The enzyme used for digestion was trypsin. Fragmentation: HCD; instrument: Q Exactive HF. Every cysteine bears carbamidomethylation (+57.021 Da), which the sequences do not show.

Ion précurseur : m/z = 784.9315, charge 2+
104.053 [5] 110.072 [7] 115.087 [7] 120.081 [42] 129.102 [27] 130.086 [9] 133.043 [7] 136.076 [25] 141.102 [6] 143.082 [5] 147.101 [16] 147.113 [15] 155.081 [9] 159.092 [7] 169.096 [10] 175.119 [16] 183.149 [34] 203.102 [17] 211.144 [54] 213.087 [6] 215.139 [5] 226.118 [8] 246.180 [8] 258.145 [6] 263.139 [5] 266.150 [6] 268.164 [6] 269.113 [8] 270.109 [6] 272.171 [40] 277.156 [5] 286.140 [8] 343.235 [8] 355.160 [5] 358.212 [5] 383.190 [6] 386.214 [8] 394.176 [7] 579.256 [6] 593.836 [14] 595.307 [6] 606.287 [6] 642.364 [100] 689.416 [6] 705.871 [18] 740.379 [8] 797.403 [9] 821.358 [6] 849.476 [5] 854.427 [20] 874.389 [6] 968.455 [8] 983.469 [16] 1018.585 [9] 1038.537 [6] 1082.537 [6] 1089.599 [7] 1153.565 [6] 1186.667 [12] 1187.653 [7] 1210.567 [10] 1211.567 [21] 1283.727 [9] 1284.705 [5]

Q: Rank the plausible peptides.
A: DGLPPATEVTTLQVK [almost certain]

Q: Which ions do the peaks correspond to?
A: 642.364 -> y12++ | 129.102 -> y1-H2O | 147.113 -> y1 | 593.836 -> y11++ | 1186.667 -> y11 | 1018.585 -> y9 | 130.086 -> y1-NH3 | 1283.727 -> y12 | 246.180 -> y2 | 286.140 -> b3 | 1089.599 -> y10 | 689.416 -> y6 | 595.307 -> int PPATEV | 268.164 -> int GLP | 258.145 -> a3 | 383.190 -> b4 | 1082.537 -> b11 | 266.150 -> int PPA

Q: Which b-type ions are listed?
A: b3, b4 and b11.

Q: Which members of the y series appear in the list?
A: y1, y2, y6, y9, y10, y11 and y12.

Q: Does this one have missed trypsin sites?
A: The peptide contains none.